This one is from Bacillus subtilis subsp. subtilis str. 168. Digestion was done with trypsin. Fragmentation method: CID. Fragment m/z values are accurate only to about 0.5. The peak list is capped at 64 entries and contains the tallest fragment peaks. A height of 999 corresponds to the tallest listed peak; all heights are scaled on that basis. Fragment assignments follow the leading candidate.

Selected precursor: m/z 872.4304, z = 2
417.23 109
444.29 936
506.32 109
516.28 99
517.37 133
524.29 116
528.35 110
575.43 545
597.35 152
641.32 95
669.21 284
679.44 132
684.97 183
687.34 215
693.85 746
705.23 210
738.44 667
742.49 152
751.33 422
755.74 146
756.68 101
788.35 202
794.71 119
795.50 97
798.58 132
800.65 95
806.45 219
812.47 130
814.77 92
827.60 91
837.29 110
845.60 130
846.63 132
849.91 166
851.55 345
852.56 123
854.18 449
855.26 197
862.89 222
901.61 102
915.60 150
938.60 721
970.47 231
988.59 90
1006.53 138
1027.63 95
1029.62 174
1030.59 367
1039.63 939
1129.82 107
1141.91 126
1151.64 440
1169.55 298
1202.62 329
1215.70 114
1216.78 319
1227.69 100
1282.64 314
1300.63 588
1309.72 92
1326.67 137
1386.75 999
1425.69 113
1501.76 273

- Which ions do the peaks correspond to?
  444.29: y4; 575.43: y5; 738.44: y6; 851.55: y7; 938.60: y8; 1039.63: y9; 1202.62: y10; 1386.75: y12; 693.85: y12++; 1501.76: y13; 751.33: y13++; 705.23: b6; 806.45: b7; 1006.53: b9; 1169.55: b10; 1300.63: b11; 524.29: b5-H2O; 687.34: b6-H2O; 788.35: b7-H2O; 988.59: b9-H2O; 1151.64: b10-H2O; 1282.64: b11-H2O; 852.56: y7 isotope

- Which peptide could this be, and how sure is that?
  1) ELDPSYTSLYMPLSK (99%)

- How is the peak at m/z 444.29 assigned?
  The signal at m/z 444.29 corresponds to y4, namely the last 4 residues (PLSK), charge 1+.

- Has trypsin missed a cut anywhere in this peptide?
  Count: 0.

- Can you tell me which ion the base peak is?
  It is y12 at m/z 1386.75: the last 12 residues (PSYTSLYMPLSK), charge 1+.

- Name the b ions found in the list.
  b6, b7, b9, b10 and b11.